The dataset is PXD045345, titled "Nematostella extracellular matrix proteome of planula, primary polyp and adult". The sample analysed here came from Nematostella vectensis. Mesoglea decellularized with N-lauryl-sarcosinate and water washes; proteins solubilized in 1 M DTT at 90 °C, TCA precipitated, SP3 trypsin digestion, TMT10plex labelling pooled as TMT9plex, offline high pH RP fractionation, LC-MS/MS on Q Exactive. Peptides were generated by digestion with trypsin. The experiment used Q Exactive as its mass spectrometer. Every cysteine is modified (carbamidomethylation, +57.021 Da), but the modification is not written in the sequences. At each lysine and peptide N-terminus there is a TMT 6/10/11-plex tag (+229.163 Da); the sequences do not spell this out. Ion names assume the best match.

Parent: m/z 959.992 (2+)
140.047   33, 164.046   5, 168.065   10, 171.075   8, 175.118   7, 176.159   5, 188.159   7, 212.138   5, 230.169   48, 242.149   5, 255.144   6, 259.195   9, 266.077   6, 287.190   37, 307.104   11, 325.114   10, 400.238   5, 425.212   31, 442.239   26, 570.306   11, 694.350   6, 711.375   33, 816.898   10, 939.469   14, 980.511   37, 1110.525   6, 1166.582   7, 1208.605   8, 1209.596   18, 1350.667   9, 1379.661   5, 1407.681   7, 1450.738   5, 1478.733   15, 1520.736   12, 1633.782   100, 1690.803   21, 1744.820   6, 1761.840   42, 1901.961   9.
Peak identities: 175.118: y1 | 442.239: y4 | 711.375: y7 | 980.511: y10 | 816.898: y17²⁺ | 287.190: b1 | 400.238: b2 | 570.306: b4 | 939.469: b8 | 1208.605: b11 | 255.144: y2-NH3 | 425.212: y4-NH3 | 694.350: y7-NH3 | 259.195: a1 | 230.169: tag ion
Sequence: GP(+15.99)P(+15.99)GPSGQP(+15.99)GVP(+15.99)GVP(+15.99)GPR (possible)